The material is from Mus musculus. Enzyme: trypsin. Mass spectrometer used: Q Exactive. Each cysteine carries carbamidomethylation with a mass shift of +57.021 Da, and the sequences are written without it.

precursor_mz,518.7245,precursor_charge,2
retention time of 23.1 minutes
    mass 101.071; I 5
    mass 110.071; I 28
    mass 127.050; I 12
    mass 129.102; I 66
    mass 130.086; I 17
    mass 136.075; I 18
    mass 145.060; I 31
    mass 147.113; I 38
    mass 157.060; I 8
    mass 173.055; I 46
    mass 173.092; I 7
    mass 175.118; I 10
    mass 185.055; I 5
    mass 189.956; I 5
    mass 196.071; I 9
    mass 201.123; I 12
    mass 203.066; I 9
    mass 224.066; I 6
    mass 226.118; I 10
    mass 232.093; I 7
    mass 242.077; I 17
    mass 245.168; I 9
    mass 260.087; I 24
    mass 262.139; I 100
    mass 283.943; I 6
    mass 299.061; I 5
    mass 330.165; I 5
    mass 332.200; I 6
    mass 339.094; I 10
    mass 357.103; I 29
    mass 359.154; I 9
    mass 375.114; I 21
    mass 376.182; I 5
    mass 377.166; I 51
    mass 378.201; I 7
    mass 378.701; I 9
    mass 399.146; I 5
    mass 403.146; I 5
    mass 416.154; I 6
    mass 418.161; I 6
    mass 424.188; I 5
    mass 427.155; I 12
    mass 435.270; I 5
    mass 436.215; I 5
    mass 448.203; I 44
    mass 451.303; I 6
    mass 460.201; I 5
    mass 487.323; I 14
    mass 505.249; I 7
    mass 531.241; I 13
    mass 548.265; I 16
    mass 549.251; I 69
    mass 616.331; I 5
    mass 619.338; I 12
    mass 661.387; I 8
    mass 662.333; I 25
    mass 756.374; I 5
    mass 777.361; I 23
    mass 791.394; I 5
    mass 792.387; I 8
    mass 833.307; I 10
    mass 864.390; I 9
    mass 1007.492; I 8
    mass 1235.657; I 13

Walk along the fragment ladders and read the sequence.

Precursor (2+) at m/z 518.7245: neutral mass 1035.434 Da.

y ladder as read from the C-terminus, with water plus a proton (19.018) as the base:
y1 147.113: +128.095 = K
y2 262.139: +115.026 = D
y3 377.166: +115.027 = maybe D
y4 448.203: +71.037 = A
y5 549.251: +101.048 = T
y6 662.333: +113.082 = L/I
y7 777.361: +115.028 = D
y8 864.390: +87.029 = S
Last y ion to whole peptide (MH+): 172.05 = a gap (could be D + G, in either order)

b series, N-terminal residue first, counted from a proton (1.007):
b2 173.055: +172.048 = a gap (could be D + G, in either order)
b3 260.087: +87.032 = S
b4 375.114: +115.027 = D

Together the steps give <gap 172.048>SDLTA<gap 115.027>DK, with each open stretch written as its mass. Read L as L or I.

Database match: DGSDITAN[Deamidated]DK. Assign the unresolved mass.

- DG: calculated 172.048, observed 172.048
- N[Deamidated]: calculated 115.027, observed 115.027
Calculated mass 1035.436 Da; observed 1035.434 Da.

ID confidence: 95%
Identified fragments:
129.102: y1-H2O
130.086: y1-NH3
145.060: a2
147.113: y1
173.055: b2
173.092: TA internal
185.055: SD-H2O internal
203.066: SD internal
232.093: a3
242.077: b3-H2O
260.087: b3
262.139: y2
330.165: DIT internal
357.103: b4-H2O
359.154: y3-H2O
375.114: b4
377.166: y3
403.146: TAN[Deamidated]D internal
424.188: y8-NH3²⁺
448.203: y4
531.241: y5-H2O
549.251: y5
662.333: y6
777.361: y7
864.390: y8